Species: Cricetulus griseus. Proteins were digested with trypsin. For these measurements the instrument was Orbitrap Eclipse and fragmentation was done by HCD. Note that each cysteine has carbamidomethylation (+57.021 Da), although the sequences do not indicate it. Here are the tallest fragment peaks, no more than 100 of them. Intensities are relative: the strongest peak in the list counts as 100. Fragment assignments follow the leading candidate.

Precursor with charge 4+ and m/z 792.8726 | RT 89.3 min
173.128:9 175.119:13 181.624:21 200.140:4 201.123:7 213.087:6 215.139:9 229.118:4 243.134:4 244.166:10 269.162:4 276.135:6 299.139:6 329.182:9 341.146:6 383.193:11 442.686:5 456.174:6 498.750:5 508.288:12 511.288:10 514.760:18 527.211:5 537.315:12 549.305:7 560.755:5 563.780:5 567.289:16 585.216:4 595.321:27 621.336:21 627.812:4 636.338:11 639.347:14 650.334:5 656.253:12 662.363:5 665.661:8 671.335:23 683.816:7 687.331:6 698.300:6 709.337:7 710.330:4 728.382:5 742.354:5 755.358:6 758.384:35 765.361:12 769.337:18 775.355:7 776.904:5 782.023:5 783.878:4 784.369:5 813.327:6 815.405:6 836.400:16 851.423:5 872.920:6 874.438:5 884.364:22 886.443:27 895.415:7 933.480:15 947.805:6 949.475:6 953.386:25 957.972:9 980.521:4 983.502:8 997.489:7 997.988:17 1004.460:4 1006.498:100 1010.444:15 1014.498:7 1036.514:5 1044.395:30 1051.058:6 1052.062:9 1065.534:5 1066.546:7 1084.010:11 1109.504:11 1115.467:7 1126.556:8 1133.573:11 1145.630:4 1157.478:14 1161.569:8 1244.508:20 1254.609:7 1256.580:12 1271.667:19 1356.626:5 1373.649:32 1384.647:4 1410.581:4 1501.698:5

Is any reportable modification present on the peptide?
No.

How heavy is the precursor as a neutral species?
3167.461 Da. Working: subtract the proton mass 1.00728 from the m/z, then multiply by 4.

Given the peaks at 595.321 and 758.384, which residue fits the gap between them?
Between the peaks lies a gap of 163.063, matching tyrosine (Y), for which the residue mass is 163.063.

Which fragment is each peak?
175.119 = y1 | 508.288 = y4 | 595.321 = y5 | 758.384 = y6 | 886.443 = y7 | 1014.498 = y8 | 1161.569 = y9 | 1373.649 = y11 | 687.331 = y11(2+) | 1501.698 = y12 | 815.405 = y13(2+) | 872.920 = y14(2+) | 957.972 = y16(2+) | 1006.498 = y17(2+) | 671.335 = y17(3+) | 527.211 = b5 | 656.253 = b6 | 769.337 = b7 | 884.364 = b8 | 1044.395 = b9 | 1157.478 = b10 | 1004.460 = b18(2+) | 498.750 = y8-H2O(2+) | 1356.626 = y11-NH3 | 742.354 = y12-H2O(2+) | 997.988 = y17-NH3(2+) | 201.123 = int. ID-CO | 213.087 = int. PD | 215.139 = int. EI-CO | 229.118 = int. ID | 243.134 = int. EI | 276.135 = int. FQ | 341.146 = int. PDQ | 383.193 = int. PGLD | 456.174 = int. PDQD | 511.288 = int. PGLDK | 585.216 = int. PDQDE | 639.347 = int. PGLDKQ | 698.300 = int. PDQDEI

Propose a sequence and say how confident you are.
APDQDEIDCLPGLDKQPDFQQYSGYLR
Chance of being right: 0.98
Other candidates: -

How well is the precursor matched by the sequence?
Calculated m/z: 792.8699; error: +3.4 ppm.

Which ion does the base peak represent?
m/z 1006.498 is assigned as y17(2+), that is, the last 17 residues (PGLDKQPDFQQYSGYLR), charge 2+.

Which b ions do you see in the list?
b5, b6, b7, b8, b9, b10 and b18.